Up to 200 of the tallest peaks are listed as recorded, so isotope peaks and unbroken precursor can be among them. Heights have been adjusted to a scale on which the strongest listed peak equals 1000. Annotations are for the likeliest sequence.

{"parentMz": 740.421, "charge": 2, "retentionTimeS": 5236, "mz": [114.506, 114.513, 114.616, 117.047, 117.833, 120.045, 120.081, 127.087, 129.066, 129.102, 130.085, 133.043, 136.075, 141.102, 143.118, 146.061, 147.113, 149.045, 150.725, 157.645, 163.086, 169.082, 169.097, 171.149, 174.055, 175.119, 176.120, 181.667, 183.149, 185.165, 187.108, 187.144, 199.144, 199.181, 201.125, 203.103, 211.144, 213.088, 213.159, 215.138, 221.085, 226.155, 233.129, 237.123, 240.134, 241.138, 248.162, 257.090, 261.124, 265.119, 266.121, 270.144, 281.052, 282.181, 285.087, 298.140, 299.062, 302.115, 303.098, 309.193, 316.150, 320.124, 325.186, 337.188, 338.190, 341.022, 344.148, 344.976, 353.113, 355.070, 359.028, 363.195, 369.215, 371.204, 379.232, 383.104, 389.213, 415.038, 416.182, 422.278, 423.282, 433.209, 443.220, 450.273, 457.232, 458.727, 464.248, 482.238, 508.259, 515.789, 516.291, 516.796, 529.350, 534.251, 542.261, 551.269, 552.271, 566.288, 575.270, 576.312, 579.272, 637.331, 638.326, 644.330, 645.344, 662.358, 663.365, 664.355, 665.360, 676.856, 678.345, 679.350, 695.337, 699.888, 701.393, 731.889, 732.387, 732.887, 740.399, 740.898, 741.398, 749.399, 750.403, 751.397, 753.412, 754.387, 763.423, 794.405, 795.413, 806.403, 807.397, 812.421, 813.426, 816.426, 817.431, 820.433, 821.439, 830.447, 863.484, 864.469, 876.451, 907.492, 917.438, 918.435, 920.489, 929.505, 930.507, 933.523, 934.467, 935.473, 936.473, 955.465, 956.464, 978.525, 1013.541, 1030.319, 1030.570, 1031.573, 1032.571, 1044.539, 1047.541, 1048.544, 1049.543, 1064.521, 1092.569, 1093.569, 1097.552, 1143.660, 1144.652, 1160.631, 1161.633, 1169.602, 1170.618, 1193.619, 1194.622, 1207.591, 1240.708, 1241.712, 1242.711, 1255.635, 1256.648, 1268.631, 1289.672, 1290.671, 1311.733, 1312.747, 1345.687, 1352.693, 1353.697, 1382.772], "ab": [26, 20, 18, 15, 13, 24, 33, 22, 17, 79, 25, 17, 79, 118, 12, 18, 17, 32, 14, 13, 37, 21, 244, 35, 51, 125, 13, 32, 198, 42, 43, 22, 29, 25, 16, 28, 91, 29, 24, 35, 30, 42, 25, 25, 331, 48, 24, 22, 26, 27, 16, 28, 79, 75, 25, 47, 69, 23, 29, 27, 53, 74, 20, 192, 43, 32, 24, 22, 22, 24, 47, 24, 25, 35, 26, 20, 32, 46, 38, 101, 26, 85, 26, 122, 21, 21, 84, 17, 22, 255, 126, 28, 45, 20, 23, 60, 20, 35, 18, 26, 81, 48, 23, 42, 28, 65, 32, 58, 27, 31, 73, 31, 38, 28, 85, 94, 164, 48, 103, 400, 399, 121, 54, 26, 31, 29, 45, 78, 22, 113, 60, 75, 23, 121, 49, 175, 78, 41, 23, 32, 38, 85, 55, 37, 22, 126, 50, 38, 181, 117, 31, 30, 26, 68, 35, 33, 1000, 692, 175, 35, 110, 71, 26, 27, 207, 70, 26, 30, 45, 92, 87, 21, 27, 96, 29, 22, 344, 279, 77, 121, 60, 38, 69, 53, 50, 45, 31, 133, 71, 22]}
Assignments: {"136.08": "imm(Y)", "141.10": "a2", "169.10": "b2", "175.12": "y1", "176.12": "y1 isotope", "240.13": "b3", "241.14": "b3 isotope", "282.18": "internal API", "309.19": "a4", "325.19": "internal PNI", "337.19": "b4", "338.19": "b4 isotope", "369.22": "internal PLAS", "379.23": "internal APIP", "422.28": "a5", "423.28": "a5 isotope", "450.27": "b5", "515.79": "y9^2+", "516.29": "y9^2+ isotope", "516.80": "y9^2+ 2nd isotope", "645.34": "y5-NH3", "662.36": "y5", "663.37": "y5 isotope", "749.40": "y6", "750.40": "y6 isotope", "820.43": "y7", "821.44": "y7 isotope", "933.52": "y8", "1013.54": "y9-NH3", "1030.57": "y9", "1031.57": "y9 isotope", "1032.57": "y9 2nd isotope", "1143.66": "y10", "1240.71": "y11", "1241.71": "y11 isotope", "1242.71": "y11 2nd isotope", "1311.73": "y12", "1312.75": "y12 isotope", "1382.77": "y13"}
Top hit: PAAPIPLASPNIYR
Probability: 99%
PTMs: none
Molecular formula: C69H110N18O18
Monoisotopic mass: 1478.8245 Da
Intensity explained: 41%
Organism: Mycobacterium tuberculosis
Precursor neutral mass: 1478.827 Da
Stretches of unproven order: P10-Y13

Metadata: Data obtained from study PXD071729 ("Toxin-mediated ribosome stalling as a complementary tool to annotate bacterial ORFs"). The sample was obtained from Mycobacterium tuberculosis H37Rv. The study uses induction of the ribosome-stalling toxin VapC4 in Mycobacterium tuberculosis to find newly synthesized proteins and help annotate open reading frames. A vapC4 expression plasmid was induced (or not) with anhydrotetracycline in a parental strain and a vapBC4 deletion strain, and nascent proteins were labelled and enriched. The proteins were cleaved with trypsin. The measurements were made on Orbitrap Eclipse.